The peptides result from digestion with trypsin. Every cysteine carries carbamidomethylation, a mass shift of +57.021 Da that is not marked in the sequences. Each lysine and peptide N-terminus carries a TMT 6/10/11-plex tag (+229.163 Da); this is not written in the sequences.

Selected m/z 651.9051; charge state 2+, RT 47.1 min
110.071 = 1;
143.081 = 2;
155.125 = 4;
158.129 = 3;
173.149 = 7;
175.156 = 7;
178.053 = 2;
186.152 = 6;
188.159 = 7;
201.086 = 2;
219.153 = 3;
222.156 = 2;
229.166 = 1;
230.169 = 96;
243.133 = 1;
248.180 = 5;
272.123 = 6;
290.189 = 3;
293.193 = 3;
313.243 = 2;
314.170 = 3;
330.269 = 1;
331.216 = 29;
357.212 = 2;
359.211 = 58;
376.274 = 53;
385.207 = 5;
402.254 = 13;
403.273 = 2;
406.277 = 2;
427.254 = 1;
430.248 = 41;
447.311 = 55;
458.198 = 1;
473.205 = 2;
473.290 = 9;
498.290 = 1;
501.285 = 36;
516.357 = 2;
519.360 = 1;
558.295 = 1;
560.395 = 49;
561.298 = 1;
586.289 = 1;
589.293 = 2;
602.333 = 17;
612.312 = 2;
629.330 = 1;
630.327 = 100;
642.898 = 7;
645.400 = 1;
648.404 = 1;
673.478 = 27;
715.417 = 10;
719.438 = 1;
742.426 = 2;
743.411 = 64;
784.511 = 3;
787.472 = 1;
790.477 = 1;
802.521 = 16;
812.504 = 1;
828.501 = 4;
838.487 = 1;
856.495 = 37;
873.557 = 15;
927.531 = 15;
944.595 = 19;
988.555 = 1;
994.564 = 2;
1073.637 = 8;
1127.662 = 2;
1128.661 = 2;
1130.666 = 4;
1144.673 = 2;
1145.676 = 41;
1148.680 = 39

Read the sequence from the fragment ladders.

Precursor: m/z 651.9051; charge: 2+; neutral mass: 1301.796 Da.

y ladder, read from the C-terminal end, beginning with water plus a proton (19.018):
y1 376.274: +357.256 = K(+229.16)
y2 447.311: +71.037 = A
y3 560.395: +113.084 = L/I
y4 673.478: +113.083 = L/I
y5 802.521: +129.043 = E
y6 873.557: +71.036 = A
y7 944.595: +71.038 = A
From the final y ion to the full peptide (MH+): 358.21 = E with the terminal +229.16

b series, read from the N-terminus, beginning at a proton (1.007):
b1 359.211: +358.204 = E with the terminal +229.16
b2 430.248: +71.037 = A
b3 501.285: +71.037 = A
b4 630.327: +129.042 = E
b5 743.411: +113.084 = L/I
b6 856.495: +113.084 = L/I
b7 927.531: +71.036 = A
Difference between MH+ less water and the last b ion: 357.26 = K(+229.16)

With a calculated mass of 1301.796 Da, EAAEILAK is the matched peptide. The masses do not tell L from I, so that choice is not read from the ladders.

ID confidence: 99%
Interpreted peaks: 376.27 is y1, 447.31 is y2, 560.40 is y3, 673.48 is y4, 802.52 is y5, 873.56 is y6, 944.60 is y7, 359.21 is b1, 430.25 is b2, 501.29 is b3, 630.33 is b4, 743.41 is b5, 856.50 is b6, 927.53 is b7, 784.51 is y5-18, 612.31 is b4-18, 838.49 is b6-18, 331.22 is a1, 402.25 is a2, 473.29 is a3, 602.33 is a4, 715.42 is a5, 828.50 is a6, 642.90 is parent-18^2, 143.08 is int. AA, 201.09 is int. AE, 243.13 is int. EI, 272.12 is int. AAE, 314.17 is int. AEI, 385.21 is int. AAEI, 427.25 is int. AEIL, 230.17 is intact tag